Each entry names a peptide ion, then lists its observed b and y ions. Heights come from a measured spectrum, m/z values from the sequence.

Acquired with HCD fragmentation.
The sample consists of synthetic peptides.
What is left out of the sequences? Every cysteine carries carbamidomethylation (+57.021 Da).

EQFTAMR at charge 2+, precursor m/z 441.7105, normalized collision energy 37
175.119  78 = y1
258.108  4 = b2
306.159  38 = y2
377.189  68 = y6(2+)
377.197  68 = y3
478.244  95 = y4
625.313  100 = y5

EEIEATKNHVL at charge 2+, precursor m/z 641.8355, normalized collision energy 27
231.170  11 = y2
259.092  57 = b2
368.229  6 = y3
372.177  14 = b3
456.251  9 = y8(2+)
482.272  8 = y4
501.219  7 = b4
512.793  42 = y9(2+)
526.754  97 = b9(2+)
572.256  5 = b5
576.288  100 = b10(2+)
577.314  7 = y10(2+)
610.367  12 = y5
711.415  21 = y6
782.452  40 = y7
911.495  44 = y8
915.442  7 = b8
1052.501  25 = b9

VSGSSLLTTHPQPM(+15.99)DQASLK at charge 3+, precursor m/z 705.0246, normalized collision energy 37
147.113  79 = y1
187.108  100 = b2
244.129  8 = b3
260.197  39 = y2
331.161  61 = b4
347.229  47 = y3
418.266  26 = y4
531.277  11 = b6
546.325  41 = y5
565.779  11 = y10(2+)
634.309  17 = y11(2+)
661.352  22 = y6
735.356  25 = y13(2+)
791.898  34 = y14(2+)
848.440  8 = y15(2+)
891.956  9 = y16(2+)
905.440  69 = y8
963.983  9 = y18(2+)
1007.499  13 = y19(2+)
1130.551  85 = y10
1267.610  9 = y11
1469.705  8 = y13

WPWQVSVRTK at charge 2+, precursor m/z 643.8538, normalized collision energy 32
147.113  43 = y1
284.139  35 = b2
404.262  8 = y3
409.248  6 = y7(2+)
470.219  13 = b3
502.288  20 = y8(2+)
550.814  100 = y9(2+)
590.362  50 = y5
689.430  61 = y6
697.346  7 = b5
817.489  97 = y7
1003.568  63 = y8
1100.621  49 = y9

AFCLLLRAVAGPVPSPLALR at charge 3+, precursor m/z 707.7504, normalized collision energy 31
175.119  12 = y1
219.113  6 = b2
285.192  9 = y5(2+)
377.235  17 = y7(2+)
379.143  9 = b3
437.752  9 = b7(2+)
473.271  7 = b8(2+)
569.377  14 = y5
635.360  4 = b12(2+)
656.409  7 = y6
702.428  6 = y14(2+)
753.462  100 = y7
758.970  6 = y15(2+)
815.512  5 = y16(2+)
872.054  9 = y17(2+)
874.497  6 = b7
917.524  23 = b18(2+)
945.534  9 = b8
949.583  14 = y9
952.069  11 = y18(2+)
1006.604  13 = y10
1044.602  8 = b9
1077.641  12 = y11
1115.639  11 = b10
1172.661  22 = b11
1368.782  5 = b13

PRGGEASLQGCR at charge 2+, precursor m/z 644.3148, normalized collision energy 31
175.119  47 = y1
254.161  66 = b2
392.171  16 = y3
497.247  27 = b5
520.230  10 = y4
568.284  9 = b6
595.788  26 = y11(2+)
633.314  7 = y5
655.316  15 = b7
720.346  19 = y6
768.400  27 = b8
791.383  37 = y7
896.458  31 = b9
953.480  14 = b10
977.447  11 = y9
1034.468  100 = y10
1113.511  10 = b11

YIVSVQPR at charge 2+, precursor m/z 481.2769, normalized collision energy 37
175.119  14 = y1
272.172  13 = y2
277.155  15 = b2
400.230  5 = y3
499.299  11 = y4
586.331  52 = y5
685.399  100 = y6
798.483  7 = y7

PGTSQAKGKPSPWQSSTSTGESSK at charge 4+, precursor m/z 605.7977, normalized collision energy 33
147.113  9 = y1
155.081  22 = b2
161.092  9 = y3(2+)
234.145  10 = y2
256.129  7 = b3
321.177  27 = y3
343.161  6 = b4
379.540  8 = b12(3+)
428.238  9 = b9(2+)
441.567  38 = b13(3+)
450.219  9 = y4
471.220  14 = b5
484.253  51 = b14(3+)
507.241  58 = y5
513.263  19 = b15(3+)
520.280  16 = b11(2+)
542.257  23 = b6
608.289  48 = y6
661.846  31 = b13(2+)
670.352  16 = b7
695.321  89 = y7
725.875  21 = b14(2+)
727.373  7 = b8
756.036  6 = y22(3+)
769.392  21 = b15(2+)
775.044  26 = y23(3+)
796.368  65 = y8
812.908  9 = b16(2+)
855.468  6 = b9
883.400  57 = y9
970.432  100 = y10
1098.491  11 = y11

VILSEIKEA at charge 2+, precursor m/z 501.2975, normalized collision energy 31
213.160  95 = b2
219.098  3 = y2
326.244  7 = b3
347.193  63 = y3
395.221  3 = y7(2+)
460.277  27 = y4
589.319  12 = y5
676.351  58 = y6
789.435  100 = y7
902.519  11 = y8
912.540  2 = b8

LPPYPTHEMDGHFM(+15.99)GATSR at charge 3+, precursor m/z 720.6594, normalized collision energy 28
175.119  4 = y1
211.144  25 = b2
308.197  3 = b3
393.184  1 = y7(2+)
461.714  2 = y8(2+)
471.260  6 = b4
490.224  14 = y9(2+)
491.257  4 = y5
638.293  5 = y6
688.309  2 = b12(2+)
746.309  5 = y13(2+)
785.361  6 = y7
796.833  2 = y14(2+)
845.359  52 = y15(2+)
922.420  1 = y8
926.891  10 = y16(2+)
975.417  100 = y17(2+)
979.441  6 = y9
1023.943  5 = y18(2+)
1094.468  3 = y10
1181.530  3 = b10
1225.509  1 = y11

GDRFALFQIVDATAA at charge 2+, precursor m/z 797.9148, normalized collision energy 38
161.092  15 = y2
262.140  6 = y3
329.157  9 = b3
404.211  9 = b7(2+)
468.240  23 = b8(2+)
476.225  4 = b4
524.782  10 = b9(2+)
547.262  12 = b5
547.272  12 = y6
660.346  44 = b6
660.356  44 = y7
788.415  7 = y8
807.415  34 = b7
935.473  100 = b8
935.483  100 = y9
1048.557  36 = b9
1048.567  36 = y10
1147.626  12 = b10
1262.653  29 = b11
1333.690  3 = b12